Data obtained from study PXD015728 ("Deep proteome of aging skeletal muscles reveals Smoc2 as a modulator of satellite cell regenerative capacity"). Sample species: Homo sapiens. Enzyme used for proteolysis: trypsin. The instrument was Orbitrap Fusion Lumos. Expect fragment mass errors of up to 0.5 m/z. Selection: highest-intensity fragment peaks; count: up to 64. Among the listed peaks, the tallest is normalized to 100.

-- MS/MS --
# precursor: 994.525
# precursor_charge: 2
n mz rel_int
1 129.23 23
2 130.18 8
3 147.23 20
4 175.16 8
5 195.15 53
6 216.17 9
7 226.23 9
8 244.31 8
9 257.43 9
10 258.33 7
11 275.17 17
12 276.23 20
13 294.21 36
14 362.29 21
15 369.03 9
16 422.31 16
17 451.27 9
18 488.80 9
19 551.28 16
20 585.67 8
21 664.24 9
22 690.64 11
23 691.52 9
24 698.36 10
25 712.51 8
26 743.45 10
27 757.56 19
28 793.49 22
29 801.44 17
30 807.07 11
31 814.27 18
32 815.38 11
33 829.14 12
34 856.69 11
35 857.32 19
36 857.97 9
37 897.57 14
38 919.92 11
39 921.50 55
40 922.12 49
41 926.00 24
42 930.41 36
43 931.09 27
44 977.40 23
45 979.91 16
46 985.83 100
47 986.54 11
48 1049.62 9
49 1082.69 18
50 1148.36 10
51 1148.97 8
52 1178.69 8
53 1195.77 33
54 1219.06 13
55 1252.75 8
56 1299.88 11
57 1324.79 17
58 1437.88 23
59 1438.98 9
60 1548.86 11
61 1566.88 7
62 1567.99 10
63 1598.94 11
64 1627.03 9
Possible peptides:
#1 HGVQELEIELQSQLSKK and a sodium ion in place of a proton (+21.982 Da), position not fixed by the fragments | 0.90
Observed mass: 1987.035 Da
Assignments: 985.83 (p-H2O++) | 921.50 (b16++) | 195.15 (b2) | 294.21 (b3) | 1195.77 (y10) | 926.00 (y16++) | 129.23 (y1-H2O) | 1437.88 (y12) | 793.49 (b7) | 362.29 (y3) | 276.23 (b3-H2O) | 147.23 (y1) | 757.56 (b13++) | 1082.69 (y9) | 275.17 (y2) | 801.44 (y7-NH3) | 1324.79 (y11) | 422.31 (b4) | 551.28 (b5) | 897.57 (y15++) | 1548.86 (y13-H2O) | 1598.94 (a14) | 1438.98 (y12 13C) | 1178.69 (y10-NH3) | 1566.88 (y13)